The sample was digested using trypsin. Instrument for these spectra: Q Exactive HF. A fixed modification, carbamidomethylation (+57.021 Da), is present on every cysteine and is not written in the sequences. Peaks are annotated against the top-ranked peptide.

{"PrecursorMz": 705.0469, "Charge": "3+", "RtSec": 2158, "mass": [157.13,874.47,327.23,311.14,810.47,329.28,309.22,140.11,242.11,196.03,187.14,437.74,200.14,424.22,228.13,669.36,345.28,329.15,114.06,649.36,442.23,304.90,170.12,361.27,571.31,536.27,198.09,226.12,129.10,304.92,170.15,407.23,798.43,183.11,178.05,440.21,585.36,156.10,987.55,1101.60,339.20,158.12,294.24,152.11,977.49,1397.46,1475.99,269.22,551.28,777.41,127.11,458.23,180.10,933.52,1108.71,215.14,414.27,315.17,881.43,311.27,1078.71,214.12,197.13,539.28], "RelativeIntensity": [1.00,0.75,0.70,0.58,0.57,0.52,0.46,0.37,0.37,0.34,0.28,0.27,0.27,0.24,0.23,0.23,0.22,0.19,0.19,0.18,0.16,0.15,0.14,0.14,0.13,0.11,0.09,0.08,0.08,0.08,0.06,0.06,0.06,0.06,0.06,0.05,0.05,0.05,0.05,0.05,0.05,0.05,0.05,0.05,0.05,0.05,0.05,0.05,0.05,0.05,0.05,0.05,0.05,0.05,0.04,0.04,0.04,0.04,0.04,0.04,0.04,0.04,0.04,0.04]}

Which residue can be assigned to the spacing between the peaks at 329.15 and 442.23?
The residue matching the gap of 113.08 is leucine or isoleucine (L/I), residue mass 113.08.

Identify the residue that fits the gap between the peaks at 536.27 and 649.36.
gap=113.09; residue=leucine or isoleucine (L/I); residue mass=113.08

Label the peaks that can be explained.
407.23,y3 +M[+15.9949]LK
536.27,y4 +E
649.36,y5 +L
874.47,y7 +PQ
437.74,y7^2+
987.55,y8 +L
1101.60,y9 +N
114.06,b1 +[+42.0106]-A
242.11,b2 +Q
329.15,b3 +S
442.23,b4 +I
669.36,b6 +NI
129.10,y1-H2O
585.36,y5-CH4SO
810.47,y7-CH4SO
311.14,b3-H2O
424.22,b4-H2O
881.43,b8-H2O
214.12,a2
315.17,SIN internal
339.20,LPQ internal
458.23,NITE internal

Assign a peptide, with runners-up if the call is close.
[+42.0106]-AQSINITELNLPQLEM[+15.9949]LK (near certain, 99%)